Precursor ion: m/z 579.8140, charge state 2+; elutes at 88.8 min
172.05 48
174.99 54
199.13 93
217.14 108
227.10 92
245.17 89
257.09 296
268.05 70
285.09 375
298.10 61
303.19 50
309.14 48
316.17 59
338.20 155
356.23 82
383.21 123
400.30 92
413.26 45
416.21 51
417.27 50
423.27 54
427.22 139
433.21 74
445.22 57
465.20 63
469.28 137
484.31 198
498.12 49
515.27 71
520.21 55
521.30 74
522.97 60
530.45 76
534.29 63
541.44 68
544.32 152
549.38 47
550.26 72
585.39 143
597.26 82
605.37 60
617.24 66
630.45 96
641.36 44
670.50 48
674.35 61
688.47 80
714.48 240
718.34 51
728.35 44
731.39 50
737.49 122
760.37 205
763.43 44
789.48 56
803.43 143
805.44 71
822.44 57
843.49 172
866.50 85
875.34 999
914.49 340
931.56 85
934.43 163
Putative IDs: {"FPAEETPIVR": "confident"}
Modifications: none; Calculated mass: 1157.6081 Da; Bond coverage: 5 of 9; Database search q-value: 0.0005; Protein: Elongation factor Tu GTP binding domain family protein (CGC20_39375, A0A3S7WV40); Taxon: Leishmania donovani; Precursor neutral mass: 1157.613 Da; Stretches of unproven order: F1-P2, P7-R10
Annotated peaks: {"a2": 217.14, "b2-18": 227.10, "b2": 245.17, "y2-17": 257.09, "b3-18": 298.10, "b3": 316.17, "b4-18": 427.22, "b4": 445.22, "y4": 484.31, "y5": 585.39, "y6": 714.48, "y7": 843.49, "y8": 914.49}

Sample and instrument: This sample is of Leishmania donovani origin. Recorded for this sample: strain: HU3; material: promastigote cells; time: mid-logarithmic growth phase; medium: RPMI with 10% fetal bovine serum and hemin. Enzymatic digestion was performed using trypsin. The spectra were recorded on LTQ Orbitrap Velos. Fragments were measured at unit resolution, so match them within 0.5 m/z.